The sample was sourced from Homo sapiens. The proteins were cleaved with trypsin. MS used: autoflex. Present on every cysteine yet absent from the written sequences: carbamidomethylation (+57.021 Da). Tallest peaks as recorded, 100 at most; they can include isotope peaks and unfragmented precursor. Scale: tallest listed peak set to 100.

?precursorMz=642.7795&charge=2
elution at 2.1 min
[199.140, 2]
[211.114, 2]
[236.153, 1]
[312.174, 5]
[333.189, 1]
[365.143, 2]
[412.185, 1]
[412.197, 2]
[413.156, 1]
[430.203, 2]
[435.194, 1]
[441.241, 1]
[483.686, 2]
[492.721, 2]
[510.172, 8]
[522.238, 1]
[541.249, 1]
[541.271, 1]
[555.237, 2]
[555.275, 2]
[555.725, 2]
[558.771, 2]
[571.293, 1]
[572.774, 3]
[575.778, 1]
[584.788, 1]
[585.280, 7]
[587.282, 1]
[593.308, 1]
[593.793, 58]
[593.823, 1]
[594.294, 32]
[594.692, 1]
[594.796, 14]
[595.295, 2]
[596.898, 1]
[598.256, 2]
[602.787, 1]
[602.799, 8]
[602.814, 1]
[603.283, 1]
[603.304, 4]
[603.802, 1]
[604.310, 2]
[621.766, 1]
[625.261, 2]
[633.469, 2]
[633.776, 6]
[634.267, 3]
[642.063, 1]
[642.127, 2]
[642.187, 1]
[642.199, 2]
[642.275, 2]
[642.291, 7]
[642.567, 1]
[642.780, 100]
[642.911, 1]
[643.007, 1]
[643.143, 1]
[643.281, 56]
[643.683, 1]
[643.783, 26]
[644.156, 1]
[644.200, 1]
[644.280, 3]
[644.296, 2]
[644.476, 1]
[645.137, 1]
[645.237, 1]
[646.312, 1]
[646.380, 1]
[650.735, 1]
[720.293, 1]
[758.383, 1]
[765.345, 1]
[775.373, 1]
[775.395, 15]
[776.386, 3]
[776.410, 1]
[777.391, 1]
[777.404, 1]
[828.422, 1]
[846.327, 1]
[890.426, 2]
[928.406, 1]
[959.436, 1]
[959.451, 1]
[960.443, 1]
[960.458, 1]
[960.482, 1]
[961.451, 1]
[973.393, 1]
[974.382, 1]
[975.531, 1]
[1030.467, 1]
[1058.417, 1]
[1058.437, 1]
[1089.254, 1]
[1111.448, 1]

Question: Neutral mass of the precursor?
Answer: By the relation M = (m/z − 1.00728) × 2, M is 1283.544 Da.

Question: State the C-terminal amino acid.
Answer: R (arginine).

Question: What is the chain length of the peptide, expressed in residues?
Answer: Peptide length = 10 residues.

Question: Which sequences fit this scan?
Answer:
- ARS[Phospho]DPTHQHR [almost certain, 99%]

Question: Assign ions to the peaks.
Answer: 312.174 -> y2, 412.197 -> b4-H3PO4, 510.172 -> b4, 555.725 -> b9 2+, 593.793 -> parent-H3PO4 2+, 594.294 -> parent-H3PO4 2+ 13C, 594.796 -> parent-H3PO4 2+ 13C2, 595.295 -> parent-H3PO4 2+ 13C3, 598.256 -> y9-H2O 2+, 633.776 -> parent-H2O 2+, 634.267 -> parent-NH3 2+, 642.780 -> parent 2+, 758.383 -> y6-NH3, 775.395 -> y6, 890.426 -> y7, 959.451 -> y8-H3PO4, 960.458 -> y8-H3PO4 13C, 973.393 -> b8

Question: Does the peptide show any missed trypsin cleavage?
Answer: 1, located after R2.

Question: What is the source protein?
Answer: Dual specificity tyrosine-phosphorylation-regulated kinase 1A (DYRK1A, Q13627), residues 527 to 536.

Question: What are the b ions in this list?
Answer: b4, b8 and b9.